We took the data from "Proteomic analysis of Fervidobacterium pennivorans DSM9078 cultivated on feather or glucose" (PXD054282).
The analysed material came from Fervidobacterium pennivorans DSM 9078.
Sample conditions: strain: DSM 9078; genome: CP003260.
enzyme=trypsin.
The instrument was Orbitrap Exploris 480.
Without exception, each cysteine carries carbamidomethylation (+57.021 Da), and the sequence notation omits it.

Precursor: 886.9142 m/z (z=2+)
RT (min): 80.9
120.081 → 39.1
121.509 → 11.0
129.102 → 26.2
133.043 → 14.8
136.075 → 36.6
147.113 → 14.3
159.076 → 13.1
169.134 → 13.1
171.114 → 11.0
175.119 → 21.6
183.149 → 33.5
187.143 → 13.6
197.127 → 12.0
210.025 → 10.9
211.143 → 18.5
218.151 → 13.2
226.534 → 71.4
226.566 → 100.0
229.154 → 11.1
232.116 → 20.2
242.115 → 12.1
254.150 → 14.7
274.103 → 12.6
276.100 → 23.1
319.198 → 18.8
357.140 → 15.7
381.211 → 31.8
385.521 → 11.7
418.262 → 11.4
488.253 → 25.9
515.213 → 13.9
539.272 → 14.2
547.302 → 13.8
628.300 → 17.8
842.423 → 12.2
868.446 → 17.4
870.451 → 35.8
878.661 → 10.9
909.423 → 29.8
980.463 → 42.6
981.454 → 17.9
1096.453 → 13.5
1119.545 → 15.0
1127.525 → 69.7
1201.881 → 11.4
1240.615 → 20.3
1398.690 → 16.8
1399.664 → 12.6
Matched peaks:
mz,ion
147.11,y1 +K
218.15,y2 +A
319.20,y3 +T
418.26,y4 +V
547.30,y5 +E
909.42,y8 +CAM
980.46,y9 +A
1127.53,y10 +F
1240.62,y11 +L
1398.69,y13 +GT
159.08,b2 +AS
129.10,y1-H2O
242.12,b3-H2O
357.14,b4-H2O
515.21,b6-H2O
628.30,b7-H2O
274.10,internal TDG
120.08,imm. F
133.04,imm. C(cam)
Candidate: ASTDGTLFACAMEVTAK 0.99
PTMs: only the fixed ones
Calculated mass: 1771.8121 Da
Share of listed intensity explained: 39%
Backbone bonds with an ion: 11 of 16
Protein: Amidohydrolase (Ferpe_0319, H9UAB7)
Location: 166-182
Taxon: Fervidobacterium pennivorans
Neutral mass: 1771.814 Da